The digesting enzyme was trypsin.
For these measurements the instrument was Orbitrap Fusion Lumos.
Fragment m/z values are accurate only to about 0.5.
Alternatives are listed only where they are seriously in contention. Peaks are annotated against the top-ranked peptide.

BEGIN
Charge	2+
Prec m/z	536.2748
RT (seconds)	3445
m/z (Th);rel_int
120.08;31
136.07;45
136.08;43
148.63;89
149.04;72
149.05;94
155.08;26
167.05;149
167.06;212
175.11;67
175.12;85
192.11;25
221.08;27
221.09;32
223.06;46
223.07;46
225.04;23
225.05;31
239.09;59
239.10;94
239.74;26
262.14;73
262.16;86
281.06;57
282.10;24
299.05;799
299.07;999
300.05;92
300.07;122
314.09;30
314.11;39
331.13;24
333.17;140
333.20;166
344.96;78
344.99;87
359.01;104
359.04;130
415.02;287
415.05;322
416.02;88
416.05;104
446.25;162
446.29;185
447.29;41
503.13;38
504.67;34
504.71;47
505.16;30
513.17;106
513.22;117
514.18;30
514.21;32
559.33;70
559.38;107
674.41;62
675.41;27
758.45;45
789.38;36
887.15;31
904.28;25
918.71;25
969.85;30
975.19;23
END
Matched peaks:
y1: 175.12
y2: 262.16
y3: 333.20
y4: 446.29
y5: 559.38
y6: 674.41
b5: 513.22
a2: 155.08
y4 isotope: 447.29
b5 isotope: 514.18
y6 isotope: 675.41
Likeliest peptide: (-17.03)-QATNDLLASR [highly likely]
Modified residues: cyclisation to pyroglutamate on the N-terminus
Chemical formula: C44H74N14O17
Precursor error: -0.6 ppm
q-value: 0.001